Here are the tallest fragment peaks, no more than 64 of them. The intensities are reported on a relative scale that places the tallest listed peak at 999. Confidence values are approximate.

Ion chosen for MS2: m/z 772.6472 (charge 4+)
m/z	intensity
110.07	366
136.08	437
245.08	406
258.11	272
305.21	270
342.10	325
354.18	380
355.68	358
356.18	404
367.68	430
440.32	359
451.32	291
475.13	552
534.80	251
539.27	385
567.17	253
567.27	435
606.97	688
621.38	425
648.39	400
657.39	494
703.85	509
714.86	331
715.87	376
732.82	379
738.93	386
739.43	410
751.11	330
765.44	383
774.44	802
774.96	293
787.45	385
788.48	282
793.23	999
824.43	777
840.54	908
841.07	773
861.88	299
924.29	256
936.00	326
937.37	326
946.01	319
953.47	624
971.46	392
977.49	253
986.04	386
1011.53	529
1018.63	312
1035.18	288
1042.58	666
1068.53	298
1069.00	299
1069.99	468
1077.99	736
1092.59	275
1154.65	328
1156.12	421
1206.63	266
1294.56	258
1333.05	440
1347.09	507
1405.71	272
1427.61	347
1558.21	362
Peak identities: Imm-Y at 136.08 | whole tag at 305.21 | y1 at 451.32 | int(DEDD) at 475.13 | y6-H2O++ at 648.39 | y6++ at 657.39 | y7++ at 738.93 | y7++ M+1 at 739.43 | y8-H2O++ at 765.44 | y8++ at 774.44 | b4 at 824.43 | y11++ at 946.01 | b5 at 953.47 | b8-H2O at 1294.56 | b9 at 1427.61
Best match: [TMTpro]-M[Oxidation]QMLEDEDDLAYAETEK[TMTpro]K[TMTpro] 0.55; [TMTpro]-MQM[Oxidation]LEDEDDLAYAETEK[TMTpro]K[TMTpro] 0.30
Too few site-determining ions to place the modification firmly.
From protein: Cytoplasmic dynein 1 heavy chain 1 (DYNC1H1, Q14204) | Organism: Homo sapiens | Measured neutral mass: 3086.560 Da

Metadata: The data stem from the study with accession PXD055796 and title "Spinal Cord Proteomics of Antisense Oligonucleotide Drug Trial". Organism(s): Homo sapiens. Sample details: run type: fraction series; material: spinal cord tissue; extract: high-pH reversed-phase peptide fraction; fraction: 49. Proteins were cut into peptides with trypsin. Acquisition details: instrument Orbitrap Astral, fragmentation HCD.